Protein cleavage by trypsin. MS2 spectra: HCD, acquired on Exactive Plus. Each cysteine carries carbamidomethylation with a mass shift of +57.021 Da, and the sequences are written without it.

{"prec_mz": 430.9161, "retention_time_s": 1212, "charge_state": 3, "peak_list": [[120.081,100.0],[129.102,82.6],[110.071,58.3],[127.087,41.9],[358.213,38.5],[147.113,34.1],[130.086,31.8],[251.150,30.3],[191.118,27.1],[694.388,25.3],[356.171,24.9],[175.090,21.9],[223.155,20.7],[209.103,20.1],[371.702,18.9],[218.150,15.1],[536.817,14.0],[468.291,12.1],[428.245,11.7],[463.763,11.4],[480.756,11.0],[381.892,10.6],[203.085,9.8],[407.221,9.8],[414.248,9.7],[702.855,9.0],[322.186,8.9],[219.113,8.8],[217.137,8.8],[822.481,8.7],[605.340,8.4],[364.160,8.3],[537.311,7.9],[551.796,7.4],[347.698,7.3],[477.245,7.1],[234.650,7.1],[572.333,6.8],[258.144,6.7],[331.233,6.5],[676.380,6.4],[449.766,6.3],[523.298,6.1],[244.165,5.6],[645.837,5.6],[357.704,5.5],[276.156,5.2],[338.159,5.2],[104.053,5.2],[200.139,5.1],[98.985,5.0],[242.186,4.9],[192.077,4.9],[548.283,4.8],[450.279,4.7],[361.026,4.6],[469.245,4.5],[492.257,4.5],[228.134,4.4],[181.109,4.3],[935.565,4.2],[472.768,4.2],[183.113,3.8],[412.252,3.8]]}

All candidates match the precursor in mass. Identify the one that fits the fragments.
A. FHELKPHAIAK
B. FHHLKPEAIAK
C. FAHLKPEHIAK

C

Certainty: 99%
Ion assignments: 110.07 (imm. H), 120.08 (imm. F), 129.10 (y1-H2O), 130.09 (y1-NH3), 147.11 (y1), 181.11 (internal-AH-CO), 191.12 (a2), 200.14 (y2-H2O), 209.10 (internal-AH), 218.15 (y2), 219.11 (b2), 223.16 (internal-HL-CO), 234.65 (y4 2+), 242.19 (internal-LK), 251.15 (internal-HL), 322.19 (internal-AHL), 331.23 (y3), 338.16 (b3-H2O), 347.70 (y6 2+), 356.17 (b3), 358.21 (y9 3+), 364.16 (internal-PEH), 381.89 (y10 3+), 450.28 (y4-H2O), 468.29 (y4), 477.25 (internal-PEHI), 480.76 (b8 2+), 492.26 (internal-KPEH), 536.82 (y9 2+), 548.28 (internal-PEHIA), 572.33 (y10 2+), 694.39 (y6), 822.48 (y7), 935.57 (y8)